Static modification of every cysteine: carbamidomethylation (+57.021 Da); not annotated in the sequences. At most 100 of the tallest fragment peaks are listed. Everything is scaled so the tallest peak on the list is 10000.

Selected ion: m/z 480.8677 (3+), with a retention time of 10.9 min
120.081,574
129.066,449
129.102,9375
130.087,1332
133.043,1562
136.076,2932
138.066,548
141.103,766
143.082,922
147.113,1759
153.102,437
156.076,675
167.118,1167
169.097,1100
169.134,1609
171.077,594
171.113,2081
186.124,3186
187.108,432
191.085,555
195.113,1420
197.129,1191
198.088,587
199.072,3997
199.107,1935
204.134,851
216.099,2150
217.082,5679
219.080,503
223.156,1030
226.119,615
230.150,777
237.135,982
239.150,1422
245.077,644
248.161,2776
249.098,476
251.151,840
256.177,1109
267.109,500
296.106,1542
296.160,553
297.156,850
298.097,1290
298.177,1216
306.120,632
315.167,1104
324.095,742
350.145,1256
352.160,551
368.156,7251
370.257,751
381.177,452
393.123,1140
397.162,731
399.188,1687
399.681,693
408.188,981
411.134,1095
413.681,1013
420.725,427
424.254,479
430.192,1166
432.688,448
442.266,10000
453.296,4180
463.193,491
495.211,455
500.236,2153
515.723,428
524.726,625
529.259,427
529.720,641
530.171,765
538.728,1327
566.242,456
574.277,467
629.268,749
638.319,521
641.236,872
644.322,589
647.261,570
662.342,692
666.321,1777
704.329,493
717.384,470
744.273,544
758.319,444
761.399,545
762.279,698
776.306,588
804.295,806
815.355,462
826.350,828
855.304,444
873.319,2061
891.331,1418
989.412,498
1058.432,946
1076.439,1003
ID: GKEDVHCYSMQS, 99%
Mods: only the fixed ones
Calculated monoisotopic mass: 1439.5809 Da
Precursor mass error: +0.2 ppm
Share of listed intensity explained: 25%
Protein match: Insulin-like growth factor-binding protein 3 (IGFBP3, P17936)
Termini: one end was not made by the enzyme
Residues whose order the peaks leave open: G1-K2, M10-S12
Explained peaks:
217.082,y2-NH3
186.124,b2
136.076,imm(Y)
216.099,y2-H2O
666.321,b6
133.043,imm(C(cam))
538.728,b9++
430.192,b4
393.123,int(CYS-H2O)
315.167,b3
169.097,b2-NH3
411.134,int(CYS)
413.681,b7++
1076.439,b9
1058.432,b9-H2O
297.156,b3-H2O
826.350,b7
397.162,int(VHC)
529.720,b9-H2O++
352.160,int(DVH)
989.412,b8
495.211,b8++
529.259,b5

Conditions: The biological source of the sample is Homo sapiens. Experimental condition: material: serum; clinical group: HLA-conferred type 1 diabetes risk. The protease used was trypsin. Fragmentation: HCD; instrument: Q Exactive HF.